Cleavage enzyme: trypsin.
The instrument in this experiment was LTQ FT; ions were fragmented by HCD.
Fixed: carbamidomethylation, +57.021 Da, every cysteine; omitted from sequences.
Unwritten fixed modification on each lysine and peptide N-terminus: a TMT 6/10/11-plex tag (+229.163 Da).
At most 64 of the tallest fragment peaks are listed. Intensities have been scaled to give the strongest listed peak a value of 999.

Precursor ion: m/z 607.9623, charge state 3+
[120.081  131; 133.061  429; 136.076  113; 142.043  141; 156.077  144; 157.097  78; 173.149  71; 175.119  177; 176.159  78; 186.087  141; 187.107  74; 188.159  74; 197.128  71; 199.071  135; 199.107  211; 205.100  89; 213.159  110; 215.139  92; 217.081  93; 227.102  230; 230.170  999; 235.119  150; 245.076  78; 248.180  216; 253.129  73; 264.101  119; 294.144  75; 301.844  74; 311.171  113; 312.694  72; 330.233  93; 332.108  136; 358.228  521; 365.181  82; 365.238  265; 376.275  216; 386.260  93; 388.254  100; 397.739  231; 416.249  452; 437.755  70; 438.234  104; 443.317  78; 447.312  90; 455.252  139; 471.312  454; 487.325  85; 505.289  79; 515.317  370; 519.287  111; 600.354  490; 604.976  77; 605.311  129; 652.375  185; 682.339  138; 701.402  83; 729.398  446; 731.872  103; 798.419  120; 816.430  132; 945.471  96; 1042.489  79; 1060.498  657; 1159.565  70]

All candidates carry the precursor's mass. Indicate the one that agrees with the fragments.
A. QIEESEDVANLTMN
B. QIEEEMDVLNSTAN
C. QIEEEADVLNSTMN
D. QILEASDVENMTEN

A fits best. Number of matched b and y ions: 10 for A, 5 for B, 6 for C and 3 for D.

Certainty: near certain
Ion assignments: 133.061 is y1; 230.170 is cleaved tag; 264.101 is y2; 330.233 is a1; 332.108 is int SED; 358.228 is b1; 443.317 is a2; 471.312 is b2; 600.354 is b3; 701.402 is a4; 729.398 is b4; 798.419 is b5-18; 816.430 is b5; 945.471 is b6; 1042.489 is b7-18; 1060.498 is b7; 1159.565 is b8